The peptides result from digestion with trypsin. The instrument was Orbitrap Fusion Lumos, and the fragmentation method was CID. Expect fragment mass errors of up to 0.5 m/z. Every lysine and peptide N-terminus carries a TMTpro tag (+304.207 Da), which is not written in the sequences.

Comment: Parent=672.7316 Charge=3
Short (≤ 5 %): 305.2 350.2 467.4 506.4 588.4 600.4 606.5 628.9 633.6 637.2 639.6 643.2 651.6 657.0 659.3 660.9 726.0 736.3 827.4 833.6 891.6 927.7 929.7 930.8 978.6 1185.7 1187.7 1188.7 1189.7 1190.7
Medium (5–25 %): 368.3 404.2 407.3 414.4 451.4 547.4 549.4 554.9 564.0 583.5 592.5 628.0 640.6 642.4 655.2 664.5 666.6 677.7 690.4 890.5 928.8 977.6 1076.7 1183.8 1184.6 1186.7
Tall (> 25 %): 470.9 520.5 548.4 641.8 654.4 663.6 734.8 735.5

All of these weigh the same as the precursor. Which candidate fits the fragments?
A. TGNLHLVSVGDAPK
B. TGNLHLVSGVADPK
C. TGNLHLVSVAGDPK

B fits best. In terms of matched b and y ions, the counts are 15 for A, 19 for B and 15 for C.

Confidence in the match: high
Peak identities: 414.4 [b5(2+)] | 451.4 [y1] | 470.9 [b6(2+)] | 520.5 [b7(2+)] | 548.4 [y2] | 554.9 [b8-H2O(2+)] | 564.0 [b8(2+)] | 583.5 [b9-H2O(2+)] | 592.5 [b9(2+)] | 641.8 [b10(2+)] | 663.6 [y3] | 664.5 [y3+i] | 690.4 [b4] | 734.8 [b12(2+)] | 827.4 [b5] | 833.6 [y5] | 890.5 [y6] | 891.6 [y6+i] | 977.6 [y7] | 978.6 [y7+i] | 1076.7 [y8] | 1183.8 [b9]